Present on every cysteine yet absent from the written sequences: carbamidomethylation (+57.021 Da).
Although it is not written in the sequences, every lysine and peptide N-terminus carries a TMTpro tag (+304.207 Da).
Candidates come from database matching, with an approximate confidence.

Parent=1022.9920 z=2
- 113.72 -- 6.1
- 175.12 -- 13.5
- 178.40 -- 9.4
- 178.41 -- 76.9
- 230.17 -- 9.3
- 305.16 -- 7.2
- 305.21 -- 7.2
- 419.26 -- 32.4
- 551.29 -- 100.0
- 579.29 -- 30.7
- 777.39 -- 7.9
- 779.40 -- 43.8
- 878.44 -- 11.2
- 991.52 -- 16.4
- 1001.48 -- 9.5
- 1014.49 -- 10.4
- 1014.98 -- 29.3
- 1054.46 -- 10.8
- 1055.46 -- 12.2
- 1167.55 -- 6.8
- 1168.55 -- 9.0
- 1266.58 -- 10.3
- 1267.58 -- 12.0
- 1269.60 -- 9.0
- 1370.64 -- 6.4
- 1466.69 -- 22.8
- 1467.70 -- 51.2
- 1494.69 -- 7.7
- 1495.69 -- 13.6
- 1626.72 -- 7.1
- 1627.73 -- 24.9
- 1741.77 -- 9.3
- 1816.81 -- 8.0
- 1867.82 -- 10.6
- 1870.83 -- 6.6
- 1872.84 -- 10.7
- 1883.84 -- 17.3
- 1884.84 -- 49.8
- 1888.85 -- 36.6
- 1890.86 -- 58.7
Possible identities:
1) NCPTTICDLDTQFR - almost certain, 99%
Calculated monoisotopic mass: 2043.9679 Da | Explained intensity: 47% | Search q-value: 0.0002 | Protein: Sortilin-related receptor (SORL1, Q92673) | Protein's organism: Homo sapiens
Interpreted peaks:
| m/z | ion |
|---|---|
| 551.29 | y4 |
| 779.40 | y6 |
| 419.26 | b1 |
| 579.29 | b2 |
| 1466.69 | y12 |
| 991.52 | b6 |
| 1495.69 | b10 iso1 |
| 175.12 | y1 |
| 1055.46 | y8 iso1 |
| 1267.58 | b8 iso1 |
| 878.44 | b5 |
| 1054.46 | y8 |
| 1014.49 | p-17(2+) |
| 1266.58 | b8 |
| 1168.55 | y9 iso1 |
| 777.39 | b4 |
| 1494.69 | b10 |
| 305.16 | y2-17 |
| 305.21 | cleaved tag |
| 1626.72 | y13 |
| 1167.55 | y9 |

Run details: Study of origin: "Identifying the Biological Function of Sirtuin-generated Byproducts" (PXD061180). The sample was sourced from Homo sapiens. The sample: strain: HCT116; material: cell lysate; extract: soluble fraction after 48-58 °C heat gradient; multiplexed treatments: water control, O-acetyl-ADP-ribose, ADP-ribose, nicotinamide, NAD, AMP (1 mM each). Proteolytic enzyme: trypsin. Note that the data were acquired on Orbitrap Fusion Lumos with HCD fragmentation.